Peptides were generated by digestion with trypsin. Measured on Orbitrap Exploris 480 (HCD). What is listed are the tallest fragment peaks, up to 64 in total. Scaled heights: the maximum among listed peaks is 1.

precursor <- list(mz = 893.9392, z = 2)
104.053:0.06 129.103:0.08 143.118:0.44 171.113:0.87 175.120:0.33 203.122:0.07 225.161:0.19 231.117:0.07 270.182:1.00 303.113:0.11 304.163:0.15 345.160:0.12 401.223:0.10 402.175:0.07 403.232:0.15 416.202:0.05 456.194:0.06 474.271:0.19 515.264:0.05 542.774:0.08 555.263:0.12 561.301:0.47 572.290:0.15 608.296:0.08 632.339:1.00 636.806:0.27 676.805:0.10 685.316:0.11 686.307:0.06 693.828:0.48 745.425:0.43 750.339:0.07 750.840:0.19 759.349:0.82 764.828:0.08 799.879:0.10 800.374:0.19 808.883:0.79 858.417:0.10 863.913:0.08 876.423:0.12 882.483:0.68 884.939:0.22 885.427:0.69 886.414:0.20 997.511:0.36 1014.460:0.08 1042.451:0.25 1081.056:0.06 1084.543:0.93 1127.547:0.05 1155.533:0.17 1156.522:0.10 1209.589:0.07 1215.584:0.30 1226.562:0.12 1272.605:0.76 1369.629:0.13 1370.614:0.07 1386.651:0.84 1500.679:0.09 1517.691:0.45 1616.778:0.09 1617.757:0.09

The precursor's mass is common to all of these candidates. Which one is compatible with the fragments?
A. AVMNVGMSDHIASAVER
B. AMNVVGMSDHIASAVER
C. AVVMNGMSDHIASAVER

C. b and y ions with a match: 25 for A, 22 for B and 29 for C.

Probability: 99%
Peak identities:
| m/z | ion |
|---|---|
| 175.12 | y1 |
| 304.16 | y2 |
| 403.23 | y3 |
| 474.27 | y4 |
| 561.30 | y5 |
| 632.34 | y6 |
| 745.43 | y7 |
| 882.48 | y8 |
| 997.51 | y9 |
| 1084.54 | y10 |
| 542.77 | y10++ |
| 1215.58 | y11 |
| 608.30 | y11++ |
| 1272.61 | y12 |
| 636.81 | y12++ |
| 1386.65 | y13 |
| 693.83 | y13++ |
| 1517.69 | y14 |
| 759.35 | y14++ |
| 808.88 | y15++ |
| 858.42 | y16++ |
| 171.11 | b2 |
| 270.18 | b3 |
| 401.22 | b4 |
| 515.26 | b5 |
| 572.29 | b6 |
| 1042.45 | b10 |
| 1155.53 | b11 |
| 1226.56 | b12 |
| 1369.63 | y13-NH3 |
| 750.34 | y14-H2O++ |
| 750.84 | y14-NH3++ |
| 799.88 | y15-H2O++ |
| 800.37 | y15-NH3++ |
| 555.26 | b6-NH3 |
| 685.32 | b7-H2O |
| 686.31 | b7-NH3 |
| 143.12 | a2 |
| 1014.46 | a10 |
| 884.94 | prec-H2O++ |
| 885.43 | prec-NH3++ |
| 203.12 | internal-VM-CO |
| 231.12 | internal-VM |
| 303.11 | internal-MNG |
| 345.16 | internal-VMN |
| 104.05 | imm(M) |